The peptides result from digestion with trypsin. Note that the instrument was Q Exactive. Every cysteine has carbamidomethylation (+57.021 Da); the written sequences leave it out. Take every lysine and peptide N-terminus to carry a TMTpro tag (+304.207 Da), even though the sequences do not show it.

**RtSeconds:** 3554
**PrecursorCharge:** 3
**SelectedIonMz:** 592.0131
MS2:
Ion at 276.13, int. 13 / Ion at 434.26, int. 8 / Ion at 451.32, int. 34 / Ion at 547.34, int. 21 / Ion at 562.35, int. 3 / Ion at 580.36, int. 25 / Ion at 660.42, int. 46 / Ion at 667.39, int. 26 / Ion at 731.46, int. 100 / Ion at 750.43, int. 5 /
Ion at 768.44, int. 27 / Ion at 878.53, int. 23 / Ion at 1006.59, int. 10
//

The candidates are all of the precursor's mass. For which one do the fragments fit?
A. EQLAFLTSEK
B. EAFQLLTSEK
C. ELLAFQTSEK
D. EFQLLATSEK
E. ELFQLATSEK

ELLAFQTSEK, candidate C.

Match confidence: 99%
What each peak is:
m/z 276.13: int. FQ
m/z 434.26: b1
m/z 451.32: y1
m/z 547.34: b2
m/z 562.35: y2-H2O
m/z 580.36: y2
m/z 660.42: b3
m/z 667.39: y3
m/z 731.46: b4
m/z 750.43: y4-H2O
m/z 768.44: y4
m/z 878.53: b5
m/z 1006.59: b6